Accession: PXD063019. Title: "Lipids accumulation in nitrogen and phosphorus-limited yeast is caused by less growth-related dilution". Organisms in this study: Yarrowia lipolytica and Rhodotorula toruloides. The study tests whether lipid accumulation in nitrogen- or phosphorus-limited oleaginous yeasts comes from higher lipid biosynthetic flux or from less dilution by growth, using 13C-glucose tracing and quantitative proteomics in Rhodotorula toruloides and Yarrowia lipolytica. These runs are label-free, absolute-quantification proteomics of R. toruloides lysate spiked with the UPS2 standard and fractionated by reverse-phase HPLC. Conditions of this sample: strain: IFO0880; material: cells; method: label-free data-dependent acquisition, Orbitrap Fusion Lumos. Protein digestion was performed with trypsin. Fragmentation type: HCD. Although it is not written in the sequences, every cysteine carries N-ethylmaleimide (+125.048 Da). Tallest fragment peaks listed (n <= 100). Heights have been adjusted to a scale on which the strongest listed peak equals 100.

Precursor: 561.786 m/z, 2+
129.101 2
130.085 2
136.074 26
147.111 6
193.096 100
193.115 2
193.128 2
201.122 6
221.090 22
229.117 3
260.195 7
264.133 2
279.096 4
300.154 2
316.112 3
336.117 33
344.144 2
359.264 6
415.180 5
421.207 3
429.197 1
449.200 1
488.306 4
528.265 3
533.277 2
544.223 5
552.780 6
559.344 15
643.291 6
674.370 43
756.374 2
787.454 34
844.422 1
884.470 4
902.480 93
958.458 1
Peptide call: GYDLDAEVLK
Certainty: 0.99
Chemical formula: C50H79N11O18
Matched intensity: 95%
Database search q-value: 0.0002
Neutral mass: 1121.557 Da
Fragment ions:
| m/z | ion |
|---|---|
| 193.096 | a2 |
| 902.480 | y8 |
| 674.370 | y6 |
| 787.454 | y7 |
| 336.117 | b3 |
| 136.074 | immonium Y |
| 221.090 | b2 |
| 559.344 | y5 |
| 260.195 | y2 |
| 552.780 | precursor-H2O 2+ |
| 201.122 | DL-CO internal |
| 359.264 | y3 |
| 147.111 | y1 |
| 415.180 | DLDA internal |
| 279.096 | YD internal |
| 884.470 | y8-H2O |
| 488.306 | y4 |
| 316.112 | DAE internal |
| 229.117 | DL internal |
| 421.207 | a4 |
| 344.144 | DLD internal |
| 300.154 | LDA internal |
| 130.085 | y1-NH3 |
| 533.277 | y9 2+ |
| 129.101 | y1-H2O |
| 429.197 | LDAE internal |
| 449.200 | b4 |